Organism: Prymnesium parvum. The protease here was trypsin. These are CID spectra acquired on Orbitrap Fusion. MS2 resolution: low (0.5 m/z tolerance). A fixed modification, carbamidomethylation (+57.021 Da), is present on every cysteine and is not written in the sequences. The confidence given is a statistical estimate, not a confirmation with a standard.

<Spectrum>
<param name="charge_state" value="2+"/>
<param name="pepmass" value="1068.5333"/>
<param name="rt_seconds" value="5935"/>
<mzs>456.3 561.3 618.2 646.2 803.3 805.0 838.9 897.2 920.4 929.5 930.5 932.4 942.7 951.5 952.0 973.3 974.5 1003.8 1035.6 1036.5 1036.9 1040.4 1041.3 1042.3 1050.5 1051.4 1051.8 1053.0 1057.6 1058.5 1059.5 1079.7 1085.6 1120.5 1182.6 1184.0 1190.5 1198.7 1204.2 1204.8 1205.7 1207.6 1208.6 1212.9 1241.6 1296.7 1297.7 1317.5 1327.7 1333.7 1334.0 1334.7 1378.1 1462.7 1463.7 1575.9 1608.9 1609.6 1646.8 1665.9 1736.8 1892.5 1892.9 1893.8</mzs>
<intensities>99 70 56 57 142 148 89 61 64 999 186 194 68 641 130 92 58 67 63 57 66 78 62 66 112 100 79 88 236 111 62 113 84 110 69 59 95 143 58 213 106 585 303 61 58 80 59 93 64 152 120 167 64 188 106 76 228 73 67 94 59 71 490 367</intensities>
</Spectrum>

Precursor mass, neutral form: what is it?
The value is 2135.052 Da, the product of (m/z − 1.00728) and 2.

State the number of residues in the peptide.
Peptide length = 20 residues.

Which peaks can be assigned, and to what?
561.3 b6 | 618.2 y6 | 646.2 a7 | 803.3 b8 | 929.5 y9 | 930.5 y9 iso1 | 932.4 b9 | 951.5 y18 2+ | 1057.6 y10 | 1058.5 y10 iso1 | 1190.5 b11-NH3 | 1204.8 y11 | 1205.7 y11 iso1 | 1207.6 b11 | 1208.6 b11 iso1 | 1333.7 y12 | 1462.7 y13 | 1463.7 y13 iso1 | 1575.9 y14 | 1646.8 y15 | 1665.9 b15 | 1736.8 b16 | 1892.9 b18 | 1893.8 b18 iso1

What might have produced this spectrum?
AYPTGALEEFQPTLM[Oxidation]AGVPK
Est. probability: 99%
Next best: n/a

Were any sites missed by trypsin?
Missed sites: 0.

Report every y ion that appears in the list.
y6, y9, y10, y11, y12, y13, y14, y15 and y18.